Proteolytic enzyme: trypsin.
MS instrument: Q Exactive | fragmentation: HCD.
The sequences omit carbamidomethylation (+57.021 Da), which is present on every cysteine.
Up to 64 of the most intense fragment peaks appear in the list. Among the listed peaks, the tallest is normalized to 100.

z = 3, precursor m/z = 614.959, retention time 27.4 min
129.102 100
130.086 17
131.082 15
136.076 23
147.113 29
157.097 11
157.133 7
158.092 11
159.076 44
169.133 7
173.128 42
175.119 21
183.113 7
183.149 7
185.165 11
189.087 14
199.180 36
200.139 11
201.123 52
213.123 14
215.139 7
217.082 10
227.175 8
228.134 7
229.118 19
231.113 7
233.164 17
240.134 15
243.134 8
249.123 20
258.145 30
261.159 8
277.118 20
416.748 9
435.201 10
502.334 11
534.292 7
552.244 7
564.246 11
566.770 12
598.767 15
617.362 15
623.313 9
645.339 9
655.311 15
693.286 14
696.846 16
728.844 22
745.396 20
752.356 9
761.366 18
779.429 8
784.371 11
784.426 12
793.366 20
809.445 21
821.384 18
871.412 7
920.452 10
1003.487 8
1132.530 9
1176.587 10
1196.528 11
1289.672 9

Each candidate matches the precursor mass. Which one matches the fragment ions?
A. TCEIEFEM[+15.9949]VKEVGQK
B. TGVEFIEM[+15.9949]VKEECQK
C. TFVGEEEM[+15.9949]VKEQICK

B, which is TGVEFIEM[+15.9949]VKEECQK. b and y ions matched to peaks: 2 for A, 14 for B and 4 for C.

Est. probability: 0.99
Interpreted peaks: 129.102 [y1-H2O], 159.076 [b2], 258.145 [b3], 147.113 [y1], 728.844 [y11^2+], 793.366 [y12^2+], 821.384 [y6], 761.366 [y12-CH4SO^2+], 130.086 [y1-NH3], 696.846 [y11-CH4SO^2+], 655.311 [y10^2+], 131.082 [a2], 240.134 [b3-H2O], 598.767 [y9^2+], 693.286 [y5], 566.770 [y9-CH4SO^2+], 1196.528 [y9], 564.246 [y4], 435.201 [y3], 920.452 [y7], 1132.530 [y9-CH4SO], 623.313 [y10-CH4SO^2+], 1003.487 [y8-CH4SO], 871.412 [y14^2+]